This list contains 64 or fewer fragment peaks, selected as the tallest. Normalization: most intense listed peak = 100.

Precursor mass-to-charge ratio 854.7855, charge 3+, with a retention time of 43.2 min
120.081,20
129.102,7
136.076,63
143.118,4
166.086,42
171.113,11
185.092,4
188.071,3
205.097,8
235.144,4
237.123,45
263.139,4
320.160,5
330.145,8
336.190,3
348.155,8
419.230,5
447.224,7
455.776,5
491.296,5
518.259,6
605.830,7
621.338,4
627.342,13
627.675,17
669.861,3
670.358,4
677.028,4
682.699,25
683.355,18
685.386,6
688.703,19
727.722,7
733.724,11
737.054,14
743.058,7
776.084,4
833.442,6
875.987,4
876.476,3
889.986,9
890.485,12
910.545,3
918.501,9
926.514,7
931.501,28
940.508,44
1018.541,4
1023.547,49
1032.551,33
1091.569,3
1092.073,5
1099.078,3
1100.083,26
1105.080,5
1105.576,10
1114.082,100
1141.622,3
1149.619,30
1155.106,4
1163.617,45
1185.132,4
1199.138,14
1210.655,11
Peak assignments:
- 166.09: y1
- 237.12: y2
- 336.19: y3
- 910.55: b8
- 455.78: b8^2
- 491.30: b9^2
- 1210.66: b11
- 605.83: b11^2
- 669.86: b12^2
- 833.44: b15^2
- 889.99: b16^2
- 940.51: b17^2
- 1032.55: b19^2
- 1114.08: b20^2
- 1163.62: b21^2
- 1199.14: b22^2
- 931.50: b17-H2O^2
- 1023.55: b19-H2O^2
- 1105.08: b20-H2O^2
- 1105.58: b20-NH3^2
- 1155.11: b21-NH3^2
- 143.12: int(VA-CO)
- 171.11: int(VA)
- 185.09: int(PS)
- 235.14: int(YV-CO)
- 263.14: int(YV)
- 330.15: int(PSY-H2O)
- 348.16: int(PSY)
- 447.22: int(PSYV)
- 518.26: int(PSYVA)
- 120.08: immonium F
- 136.08: immonium Y
- 670.36: b12^2+i
- 890.49: b16^2+i
Rank 1: KNGRVEIIANDQGNRITPSYVAF (99%)
Chemical formula: C112H180N34O35; Calculated mass: 2561.3350 Da; Matched intensity: 69%; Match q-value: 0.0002; Residues the ladder does not order: K1-I8, N10-D11, G13-R15, P18-S19

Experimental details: The sample material stems from Homo sapiens. The sample: strain: HEK 293T; extract: chymotrypsin digest. Proteins were proteolysed with chymotrypsin. Spectra were recorded on Q Exactive using HCD fragmentation.